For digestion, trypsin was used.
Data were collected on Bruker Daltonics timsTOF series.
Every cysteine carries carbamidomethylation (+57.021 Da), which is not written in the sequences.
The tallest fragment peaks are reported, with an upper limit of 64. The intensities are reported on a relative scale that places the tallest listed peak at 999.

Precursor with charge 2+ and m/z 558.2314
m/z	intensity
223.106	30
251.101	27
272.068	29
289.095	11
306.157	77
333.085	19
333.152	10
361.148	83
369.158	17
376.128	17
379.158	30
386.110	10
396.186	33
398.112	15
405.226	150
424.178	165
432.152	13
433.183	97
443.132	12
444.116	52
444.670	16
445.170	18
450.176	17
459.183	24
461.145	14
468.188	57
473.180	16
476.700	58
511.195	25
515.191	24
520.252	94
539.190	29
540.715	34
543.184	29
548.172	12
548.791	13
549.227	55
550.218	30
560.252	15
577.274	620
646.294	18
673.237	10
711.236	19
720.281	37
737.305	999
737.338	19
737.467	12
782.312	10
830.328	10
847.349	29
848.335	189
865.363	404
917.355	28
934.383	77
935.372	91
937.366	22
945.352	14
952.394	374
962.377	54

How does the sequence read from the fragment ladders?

Precursor neutral mass is 1114.448 Da (m/z 558.2314, charge state 2+).

Beginning at water plus a proton (19.018), read the y ions from the C-terminus:
y2 306.157: +287.139 = a gap that may be M + R, or T + W (this step gives no order)
y3 405.226: +99.069 = V
y4 520.252: +115.026 = D
y5 577.274: +57.022 = G
y6 737.305: +160.031 = C(+57.02)
y7 865.363: +128.058 = Q
y8 952.394: +87.031 = S
Difference between MH+ and the last y ion: 163.06 = Y

We read the b series from the N-terminus, starting from a proton (1.007):
b2 251.101: +250.094 = a gap that may be S + Y (this step gives no order)
b3 379.158: +128.057 = Q
b4 539.190: +160.032 = C(+57.02)
b6 711.236: +172.046 = a gap that may be D + G (this step gives no order)
How far from the last b ion to MH+ minus water? 386.21 = a stretch that the mass alone does not identify

What the steps support is YSQCGDV(287.139 Da); they leave the rest open.

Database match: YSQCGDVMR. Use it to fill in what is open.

Gap 287.139 -> MR (287.142)
Calculated mass 1114.454 Da; observed 1114.448 Da.

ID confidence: 99%
Interpreted peaks:
223.106  a2
251.101  b2
289.095  internal-QC
306.157  y2
333.085  internal-CGD
361.148  b3-H2O
369.158  y6++
376.128  internal-SQC
379.158  b3
405.226  y3
424.178  y7-H2O++
432.152  internal-CGDV
433.183  y7++
461.145  internal-QCGD
468.188  y8-NH3++
476.700  y8++
511.195  a4
520.252  y4
539.190  b4
549.227  precursor-H2O++
560.252  y5-NH3
577.274  y5
711.236  b6
720.281  y6-NH3
737.305  y6
847.349  y7-H2O
848.335  y7-NH3
865.363  y7
934.383  y8-H2O
935.372  y8-NH3
952.394  y8